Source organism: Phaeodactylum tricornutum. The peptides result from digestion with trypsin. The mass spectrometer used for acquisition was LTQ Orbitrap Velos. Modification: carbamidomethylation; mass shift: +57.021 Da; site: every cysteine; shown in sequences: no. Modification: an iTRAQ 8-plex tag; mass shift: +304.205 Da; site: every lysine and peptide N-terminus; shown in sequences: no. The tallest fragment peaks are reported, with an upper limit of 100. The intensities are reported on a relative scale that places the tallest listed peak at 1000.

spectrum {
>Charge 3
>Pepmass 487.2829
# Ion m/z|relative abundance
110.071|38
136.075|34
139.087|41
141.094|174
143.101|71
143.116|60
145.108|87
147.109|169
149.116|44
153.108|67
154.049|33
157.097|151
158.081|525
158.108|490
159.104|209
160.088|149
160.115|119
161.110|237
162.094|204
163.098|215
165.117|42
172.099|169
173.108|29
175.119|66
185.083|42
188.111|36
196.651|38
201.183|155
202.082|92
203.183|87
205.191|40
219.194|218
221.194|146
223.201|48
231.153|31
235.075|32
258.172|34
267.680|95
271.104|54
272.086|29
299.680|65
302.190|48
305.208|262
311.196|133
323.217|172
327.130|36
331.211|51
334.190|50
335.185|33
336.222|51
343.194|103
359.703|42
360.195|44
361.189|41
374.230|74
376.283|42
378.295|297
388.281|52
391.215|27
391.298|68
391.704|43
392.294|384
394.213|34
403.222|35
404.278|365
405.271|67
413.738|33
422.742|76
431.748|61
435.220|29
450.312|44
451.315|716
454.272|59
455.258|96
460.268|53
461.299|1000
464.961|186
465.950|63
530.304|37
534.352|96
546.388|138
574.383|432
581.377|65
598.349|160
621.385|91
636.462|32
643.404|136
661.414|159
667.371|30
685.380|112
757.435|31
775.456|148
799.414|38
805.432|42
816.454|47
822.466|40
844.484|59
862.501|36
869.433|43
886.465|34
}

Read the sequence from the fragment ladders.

Precursor (3+) at m/z 487.2829: neutral mass 1458.827 Da.

For the y series, read from the C-terminus and start from water plus a proton (19.018):
y1 451.315: +432.297 = K(+304.21)
y2 598.349: +147.034 = M(+15.99)
y3 685.380: +87.031 = S
Delta (MH+ - last y): 774.45 = an unassigned stretch

Reading from the N-terminal end, the b series starts at a proton (1.007):
b1 404.278: +403.271 = V with the terminal +304.21
b2 461.299: +57.021 = G
b3 574.383: +113.084 = L/I
b4 661.414: +87.031 = S
b5 775.456: +114.042 = N
Last b ion to whole peptide (MH+, less water): 666.37 = an unassigned stretch

Match = VGISNSM[+15.9949]K, mass (calc.) = 1458.833 Da. The masses do not tell L from I, so that choice is not read from the ladders.

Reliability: high, 99%
Assigned peaks:
- 451.32: y1
- 598.35: y2
- 299.68: y2(2+)
- 685.38: y3
- 343.19: y3(2+)
- 404.28: b1
- 461.30: b2
- 574.38: b3
- 661.41: b4
- 775.46: b5
- 534.35: y2-64
- 267.68: y2-64(2+)
- 621.39: y3-64
- 667.37: y3-18
- 311.20: y3-64(2+)
- 334.19: y3-18(2+)
- 391.70: y4-17(2+)
- 869.43: y5-17
- 435.22: y5-17(2+)
- 643.40: b4-18
- 844.48: b6-18
- 376.28: a1
- 546.39: a3
- 465.95: parent-64(3+)
- 305.21: cleaved tag